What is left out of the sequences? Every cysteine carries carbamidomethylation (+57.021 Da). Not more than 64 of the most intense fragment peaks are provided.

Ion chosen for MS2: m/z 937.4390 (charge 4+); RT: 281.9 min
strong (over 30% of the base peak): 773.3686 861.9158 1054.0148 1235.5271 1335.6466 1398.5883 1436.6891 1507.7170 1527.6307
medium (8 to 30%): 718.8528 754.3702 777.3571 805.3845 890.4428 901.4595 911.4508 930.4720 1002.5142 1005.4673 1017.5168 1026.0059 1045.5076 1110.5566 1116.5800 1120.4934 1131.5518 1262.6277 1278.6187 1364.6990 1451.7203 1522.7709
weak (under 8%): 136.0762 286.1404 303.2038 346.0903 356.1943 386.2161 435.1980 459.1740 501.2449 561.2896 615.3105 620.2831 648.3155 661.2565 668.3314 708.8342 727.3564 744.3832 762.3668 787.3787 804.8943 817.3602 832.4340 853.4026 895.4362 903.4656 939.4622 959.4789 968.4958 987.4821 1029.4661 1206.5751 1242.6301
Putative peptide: KWADFELDDDYELGDLVNTATGFETKPDEEGVK
Match probability: 0.99
Mods: none
Chemical formula: C166H244N38O61
Mass error: +2.9 ppm
Explained intensity: 78%
From protein: Eukaryotic translation initiation factor 3 subunit G (BN1205_013280, A0A0F7UU07)
Location: 6-38
Precursor neutral mass: 3745.727 Da
Residues whose order the peaks leave open: K1-A3, G14-L16, P27-D28, G31-K33
Fragment ions: 1235.53 b10+; 1527.63 b12+; 1054.01 y20++; 1335.65 y12+; 773.37 y7+; 1436.69 y13+; 861.92 y16++; 1398.59 b11+; 1507.72 y14+; 911.45 y17++; 1002.51 y9+; 1131.55 y10+; 1110.56 y21++; 890.44 b7+; 1005.47 b8+; 777.36 b6+; 1120.49 b9+; 754.37 y14++; 901.46 y8+; 718.85 y13++; 1045.51 y20-NH3++; 1278.62 y11+; 853.40 y16-NH3++; 286.14 internal LGD; 648.32 b5+; 561.29 y5+; 804.89 y15++; 501.24 b4+; 136.08 immonium Y; 959.48 y18-NH3++; 668.33 y12++; 459.17 internal LDDD; 346.09 internal DDD; 303.20 y3+; 386.22 b3+

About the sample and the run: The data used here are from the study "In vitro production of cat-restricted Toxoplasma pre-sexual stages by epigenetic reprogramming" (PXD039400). Species in the dataset: Homo sapiens and Toxoplasma gondii RH. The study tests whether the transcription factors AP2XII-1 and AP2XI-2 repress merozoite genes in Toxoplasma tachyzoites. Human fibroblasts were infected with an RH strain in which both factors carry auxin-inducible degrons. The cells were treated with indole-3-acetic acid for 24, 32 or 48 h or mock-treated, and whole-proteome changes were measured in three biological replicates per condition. Sample conditions: strain: RH AP2XII-1 mAID / AP2XI-2 mAID; material: infected human foreskin fibroblast cells; genotype: AP2XII-1 and AP2XI-2 conditional double knockdown (auxin-inducible degron); treatment: indole-3-acetic acid (AP2 depletion); time: 48 h; medium: DMEM with 10% fetal bovine serum. Digestion was done with trypsin. Acquisition was done on Q Exactive HF.